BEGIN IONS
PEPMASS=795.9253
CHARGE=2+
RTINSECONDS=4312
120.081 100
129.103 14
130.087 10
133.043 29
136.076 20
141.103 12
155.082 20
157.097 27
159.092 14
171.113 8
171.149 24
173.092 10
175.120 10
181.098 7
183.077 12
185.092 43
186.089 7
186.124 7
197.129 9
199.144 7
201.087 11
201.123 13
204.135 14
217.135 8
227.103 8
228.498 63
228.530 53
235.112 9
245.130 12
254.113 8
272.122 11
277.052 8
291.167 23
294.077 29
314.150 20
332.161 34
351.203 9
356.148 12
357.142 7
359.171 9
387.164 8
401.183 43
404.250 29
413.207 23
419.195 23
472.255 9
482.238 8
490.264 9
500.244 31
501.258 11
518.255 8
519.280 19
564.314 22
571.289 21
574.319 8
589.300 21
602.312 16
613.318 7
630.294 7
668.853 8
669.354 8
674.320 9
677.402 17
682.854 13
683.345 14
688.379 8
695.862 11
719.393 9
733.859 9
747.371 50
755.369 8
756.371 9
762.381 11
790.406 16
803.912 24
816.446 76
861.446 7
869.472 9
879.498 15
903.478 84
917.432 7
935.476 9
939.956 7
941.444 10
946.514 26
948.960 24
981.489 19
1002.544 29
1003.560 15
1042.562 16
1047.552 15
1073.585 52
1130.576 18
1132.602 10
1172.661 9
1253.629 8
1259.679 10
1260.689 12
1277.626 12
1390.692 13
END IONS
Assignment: no reliable match

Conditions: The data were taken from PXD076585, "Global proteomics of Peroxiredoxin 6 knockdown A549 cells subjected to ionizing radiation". Species sampled: Homo sapiens. Sample details: strain: A549; material: cells. The protease used was trypsin. Spectra were recorded on Orbitrap Exploris 480 using HCD fragmentation.